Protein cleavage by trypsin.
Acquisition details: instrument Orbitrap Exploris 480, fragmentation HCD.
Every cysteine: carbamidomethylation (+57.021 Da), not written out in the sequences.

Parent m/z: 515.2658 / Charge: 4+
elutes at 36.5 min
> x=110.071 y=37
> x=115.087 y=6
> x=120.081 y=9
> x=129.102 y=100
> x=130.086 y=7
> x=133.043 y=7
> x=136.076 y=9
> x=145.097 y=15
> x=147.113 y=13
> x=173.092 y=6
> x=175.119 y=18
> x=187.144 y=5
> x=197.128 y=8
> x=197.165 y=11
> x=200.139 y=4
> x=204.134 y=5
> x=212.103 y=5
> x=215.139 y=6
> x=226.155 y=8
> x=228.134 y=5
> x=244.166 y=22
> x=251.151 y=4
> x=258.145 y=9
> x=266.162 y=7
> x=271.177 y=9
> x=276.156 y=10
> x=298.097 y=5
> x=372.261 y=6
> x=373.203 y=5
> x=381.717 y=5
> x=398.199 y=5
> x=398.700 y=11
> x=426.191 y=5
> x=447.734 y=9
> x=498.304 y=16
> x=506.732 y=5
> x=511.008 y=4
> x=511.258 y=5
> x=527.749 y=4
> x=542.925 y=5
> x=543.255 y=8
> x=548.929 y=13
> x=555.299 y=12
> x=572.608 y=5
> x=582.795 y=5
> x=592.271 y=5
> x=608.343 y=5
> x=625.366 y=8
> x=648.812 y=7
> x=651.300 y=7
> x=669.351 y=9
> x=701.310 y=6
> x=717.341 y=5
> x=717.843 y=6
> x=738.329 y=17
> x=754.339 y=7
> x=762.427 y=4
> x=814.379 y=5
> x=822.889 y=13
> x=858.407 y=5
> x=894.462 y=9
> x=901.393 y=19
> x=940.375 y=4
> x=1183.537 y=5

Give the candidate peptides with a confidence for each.
KLTAPNHIECPQCHKPK
Reliability: confident, 99%

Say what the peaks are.
* 147.113 = y1
* 244.166 = y2
* 372.261 = y3
* 669.351 = y5
* 894.462 = y7
* 447.734 = y7++
* 527.749 = y8++
* 1183.537 = y9
* 592.271 = y9++
* 648.812 = y10++
* 717.341 = y11++
* 822.889 = y13++
* 548.929 = y13+++
* 858.407 = y14++
* 572.608 = y14+++
* 625.366 = b6
* 762.427 = b7
* 381.717 = b7++
* 582.795 = b10++
* 129.102 = y1-H2O
* 130.086 = y1-NH3
* 226.155 = y2-H2O
* 814.379 = y13-NH3++
* 608.343 = b6-NH3
* 373.203 = b7-NH3++
* 511.008 = p-NH3++++
* 426.191 = CHK internal
* 651.300 = PQCHK internal
* 110.071 = immonium H
* 133.043 = immonium C(cam)
* 511.258 = p-NH3++++ iso1
* 717.843 = y11++ iso1

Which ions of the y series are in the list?
y1, y2, y3, y5, y7, y8, y9, y10, y11, y13 and y14.

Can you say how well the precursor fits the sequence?
From the calculated m/z, 515.2647, an error of +2.0 ppm follows.